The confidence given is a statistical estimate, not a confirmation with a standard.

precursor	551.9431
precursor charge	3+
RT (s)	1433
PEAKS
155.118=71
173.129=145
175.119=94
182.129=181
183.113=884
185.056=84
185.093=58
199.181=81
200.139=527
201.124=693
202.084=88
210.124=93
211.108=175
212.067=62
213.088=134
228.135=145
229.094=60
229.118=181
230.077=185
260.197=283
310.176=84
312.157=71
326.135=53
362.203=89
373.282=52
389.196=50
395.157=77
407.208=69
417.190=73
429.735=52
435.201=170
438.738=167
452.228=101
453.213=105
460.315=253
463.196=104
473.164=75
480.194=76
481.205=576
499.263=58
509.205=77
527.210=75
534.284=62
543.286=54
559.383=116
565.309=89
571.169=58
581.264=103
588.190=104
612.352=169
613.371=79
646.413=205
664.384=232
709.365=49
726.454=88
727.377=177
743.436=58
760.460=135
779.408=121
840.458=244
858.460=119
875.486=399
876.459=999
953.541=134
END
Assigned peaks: a2 at 201.124, b2-18 at 211.108, b2 at 229.118, b3-18 at 326.135, y3 at 362.203, y4 at 499.263, y5 at 612.352, y6-18 at 709.365, y6 at 727.377, y7 at 840.458, y8 at 953.541
Rank 1: IDDNNEIIDIHTNK
Probability correct: 0.99
Close rivals: n/a
Modifications: none; Chemical formula: C69H112N20O27; Mass error: +4.2 ppm; Matched intensity: 19%; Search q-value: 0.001; Order taken from the database: I1-D2, D3-E6, T12-K14

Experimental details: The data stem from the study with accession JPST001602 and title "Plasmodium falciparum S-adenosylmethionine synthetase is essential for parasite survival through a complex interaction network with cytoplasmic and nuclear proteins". Recorded for this sample: organism: Plasmodium falciparum; strain: NF54; extract: streptavidin pull-down of biotinylated proteins; method: nanoLC-MS/MS Orbitrap Exploris 480 DDA positive mode. The protease here was trypsin. Fragmentation | HCD.